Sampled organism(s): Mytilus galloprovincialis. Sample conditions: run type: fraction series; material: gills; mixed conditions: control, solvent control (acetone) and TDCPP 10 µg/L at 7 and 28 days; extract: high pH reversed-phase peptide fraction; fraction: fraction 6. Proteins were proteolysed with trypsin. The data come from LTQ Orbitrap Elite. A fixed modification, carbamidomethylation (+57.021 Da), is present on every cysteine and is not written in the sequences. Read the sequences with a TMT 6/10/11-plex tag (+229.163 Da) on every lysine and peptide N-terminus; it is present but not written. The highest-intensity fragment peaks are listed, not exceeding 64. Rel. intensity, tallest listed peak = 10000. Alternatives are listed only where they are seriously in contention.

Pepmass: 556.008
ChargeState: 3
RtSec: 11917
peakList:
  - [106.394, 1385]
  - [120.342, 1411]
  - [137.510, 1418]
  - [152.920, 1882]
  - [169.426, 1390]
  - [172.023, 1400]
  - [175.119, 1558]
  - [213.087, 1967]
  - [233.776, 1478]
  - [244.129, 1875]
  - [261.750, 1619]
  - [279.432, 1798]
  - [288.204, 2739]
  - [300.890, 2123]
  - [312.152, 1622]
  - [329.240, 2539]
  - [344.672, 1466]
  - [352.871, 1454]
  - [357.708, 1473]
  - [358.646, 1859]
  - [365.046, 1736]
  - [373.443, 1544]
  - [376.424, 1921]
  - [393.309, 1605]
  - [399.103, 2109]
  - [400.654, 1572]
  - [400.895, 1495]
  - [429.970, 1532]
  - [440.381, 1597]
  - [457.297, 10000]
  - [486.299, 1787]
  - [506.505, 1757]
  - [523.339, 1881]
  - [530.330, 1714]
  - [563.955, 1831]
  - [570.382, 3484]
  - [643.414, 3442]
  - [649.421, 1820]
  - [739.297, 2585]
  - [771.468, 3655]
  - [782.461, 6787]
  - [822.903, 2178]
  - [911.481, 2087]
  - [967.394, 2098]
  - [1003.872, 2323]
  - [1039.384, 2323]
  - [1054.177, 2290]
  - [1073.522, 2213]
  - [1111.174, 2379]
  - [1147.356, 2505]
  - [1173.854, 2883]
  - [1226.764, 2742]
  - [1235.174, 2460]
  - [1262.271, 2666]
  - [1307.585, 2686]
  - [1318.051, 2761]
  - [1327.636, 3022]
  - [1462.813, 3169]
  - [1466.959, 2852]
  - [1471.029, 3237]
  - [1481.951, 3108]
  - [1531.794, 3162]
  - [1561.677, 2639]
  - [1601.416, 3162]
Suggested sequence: VQIPDLQILELR
P(correct): 99%
Elemental formula: C73[13C]4H133N18[15N]O21 | Monoisotopic mass: 1665.0028 Da | Matched intensity: 25% | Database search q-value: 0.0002 | From protein: Kindlin 2 (MGAL_10B009479, A0A8B6G210) | Residues: 90-101 | Neutral mass: 1665.002 Da
Marked peaks: b2 at 457.297; b5 at 782.461; y6 at 771.468; b3 at 570.382; y5 at 643.414; y2 at 288.204; b1 at 329.240; b4-H2O at 649.421; y4 at 530.330; y1 at 175.119